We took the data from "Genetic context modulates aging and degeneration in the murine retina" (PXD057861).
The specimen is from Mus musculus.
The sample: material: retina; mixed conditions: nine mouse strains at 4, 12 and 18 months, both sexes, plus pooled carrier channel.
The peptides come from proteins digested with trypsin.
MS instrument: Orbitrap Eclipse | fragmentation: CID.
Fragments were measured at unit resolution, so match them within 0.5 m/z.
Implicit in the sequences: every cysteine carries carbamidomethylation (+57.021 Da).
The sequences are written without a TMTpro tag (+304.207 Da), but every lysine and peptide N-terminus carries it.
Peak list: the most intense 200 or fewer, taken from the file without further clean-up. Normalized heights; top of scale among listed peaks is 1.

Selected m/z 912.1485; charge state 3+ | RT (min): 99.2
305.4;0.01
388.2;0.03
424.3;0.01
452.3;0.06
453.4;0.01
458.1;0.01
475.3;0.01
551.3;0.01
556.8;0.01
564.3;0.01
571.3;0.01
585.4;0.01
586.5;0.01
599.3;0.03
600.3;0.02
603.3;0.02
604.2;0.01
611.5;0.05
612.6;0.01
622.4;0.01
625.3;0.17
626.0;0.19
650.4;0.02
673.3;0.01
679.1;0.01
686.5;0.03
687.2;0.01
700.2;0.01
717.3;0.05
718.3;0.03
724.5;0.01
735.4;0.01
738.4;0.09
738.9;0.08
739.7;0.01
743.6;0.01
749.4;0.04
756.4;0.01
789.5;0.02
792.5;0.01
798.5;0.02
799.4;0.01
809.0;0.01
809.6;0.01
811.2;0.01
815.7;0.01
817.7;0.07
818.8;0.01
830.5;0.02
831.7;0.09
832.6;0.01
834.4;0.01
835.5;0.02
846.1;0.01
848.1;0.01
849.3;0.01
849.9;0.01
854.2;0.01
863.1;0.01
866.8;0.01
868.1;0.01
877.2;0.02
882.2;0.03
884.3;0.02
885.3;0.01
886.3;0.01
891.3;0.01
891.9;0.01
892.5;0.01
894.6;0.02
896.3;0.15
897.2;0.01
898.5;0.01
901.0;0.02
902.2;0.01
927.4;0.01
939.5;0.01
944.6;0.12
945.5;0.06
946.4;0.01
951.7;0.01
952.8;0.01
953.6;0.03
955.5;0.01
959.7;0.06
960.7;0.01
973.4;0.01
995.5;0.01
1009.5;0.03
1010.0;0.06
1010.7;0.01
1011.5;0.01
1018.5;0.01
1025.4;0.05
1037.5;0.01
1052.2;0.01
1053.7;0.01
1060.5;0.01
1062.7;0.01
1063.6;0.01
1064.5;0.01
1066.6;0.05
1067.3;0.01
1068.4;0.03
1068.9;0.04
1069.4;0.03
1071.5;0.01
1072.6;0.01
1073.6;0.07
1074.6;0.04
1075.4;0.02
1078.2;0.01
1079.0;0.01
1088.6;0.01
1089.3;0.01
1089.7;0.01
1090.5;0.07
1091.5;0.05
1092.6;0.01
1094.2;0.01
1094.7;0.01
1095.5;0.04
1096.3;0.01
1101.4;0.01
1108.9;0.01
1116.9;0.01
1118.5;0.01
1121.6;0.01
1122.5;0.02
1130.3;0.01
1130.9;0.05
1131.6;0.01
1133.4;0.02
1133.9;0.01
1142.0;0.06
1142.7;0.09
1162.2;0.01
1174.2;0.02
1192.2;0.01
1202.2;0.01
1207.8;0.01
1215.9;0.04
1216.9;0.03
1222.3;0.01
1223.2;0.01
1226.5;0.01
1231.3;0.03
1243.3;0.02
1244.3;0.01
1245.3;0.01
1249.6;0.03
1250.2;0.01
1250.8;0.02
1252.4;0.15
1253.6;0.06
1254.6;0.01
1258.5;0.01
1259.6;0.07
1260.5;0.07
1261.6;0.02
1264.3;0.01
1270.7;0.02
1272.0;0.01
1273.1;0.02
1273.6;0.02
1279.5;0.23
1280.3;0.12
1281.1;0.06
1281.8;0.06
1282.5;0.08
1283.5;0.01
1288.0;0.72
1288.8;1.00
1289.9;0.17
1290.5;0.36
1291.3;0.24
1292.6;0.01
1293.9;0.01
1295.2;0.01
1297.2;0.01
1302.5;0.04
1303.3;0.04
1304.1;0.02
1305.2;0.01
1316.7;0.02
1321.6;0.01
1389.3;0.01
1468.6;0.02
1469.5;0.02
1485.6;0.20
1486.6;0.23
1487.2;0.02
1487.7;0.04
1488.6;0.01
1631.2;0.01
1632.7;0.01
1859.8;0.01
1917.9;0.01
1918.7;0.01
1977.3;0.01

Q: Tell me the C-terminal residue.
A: Arginine, symbol R.

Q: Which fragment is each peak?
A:
m/z 388.2: y3
m/z 717.3: y6
m/z 830.5: y7
m/z 944.6: y8
m/z 1073.6: y9
m/z 1259.6: y10
m/z 1485.6: y12
m/z 959.7: y13^2
m/z 1068.9: y15^2
m/z 1142.0: y16^2
m/z 452.3: b1
m/z 599.3: b2
m/z 686.5: b3
m/z 1249.6: b5
m/z 625.3: b5^2
m/z 738.4: b7^2
m/z 831.7: b8^2
m/z 896.3: b9^2
m/z 1066.6: b12^2
m/z 1130.9: b13^2
m/z 1174.2: b14^2
m/z 1231.3: b15^2
m/z 453.4: b1 M+1
m/z 600.3: b2 M+1
m/z 945.5: y8 M+1
m/z 1074.6: y9 M+1
m/z 1260.5: y10 M+1
m/z 1486.6: y12 M+1

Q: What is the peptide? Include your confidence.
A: FFSMKPEWENLNQSNVR, 99%

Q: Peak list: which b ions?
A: b1, b2, b3, b5, b7, b8, b9, b12, b13, b14 and b15.